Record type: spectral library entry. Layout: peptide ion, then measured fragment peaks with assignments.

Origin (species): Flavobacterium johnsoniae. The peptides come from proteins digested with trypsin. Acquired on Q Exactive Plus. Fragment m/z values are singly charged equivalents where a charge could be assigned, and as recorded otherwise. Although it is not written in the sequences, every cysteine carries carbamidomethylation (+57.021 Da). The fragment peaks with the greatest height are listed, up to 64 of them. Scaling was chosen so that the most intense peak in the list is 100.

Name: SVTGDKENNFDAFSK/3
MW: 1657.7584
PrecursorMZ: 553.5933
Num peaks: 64
120.08 46 Imm-F
127.09 3
128.11 16
129.10 33 y1-18
130.09 7 y1-17
136.07 11
144.08 3
147.11 14 y1
157.10 2
158.08 6
159.11 100 a2
175.12 7
176.11 46
186.09 2
187.11 18 b2
216.13 2 y2-18
234.14 16 y2
245.13 7
249.12 13
273.12 2
274.10 4 internal TGD
277.12 3
289.16 13
291.17 13
294.18 2
305.15 20
319.16 7
333.14 4
346.18 2
357.18 4
375.19 24
381.21 3 y3
388.23 4
402.20 3 internal TGDK
407.16 7
436.52 2
452.25 12 y4
501.31 4
558.26 35
567.28 8 y5
602.37 14
612.63 2
625.29 6
657.80 3 y11^2+
686.31 10 y12^2+
717.38 4
727.83 7 y13-18^2+
728.32 7 y13-17^2+
754.77 3
756.39 3
774.41 70
787.37 21
807.41 7
831.43 24
839.37 4
854.52 3
903.45 23
942.43 11 y8
960.46 3
963.48 4
1013.47 3
1071.47 5 y9
1472.66 50 y13
1694.43 3
Confidence in the match: 99%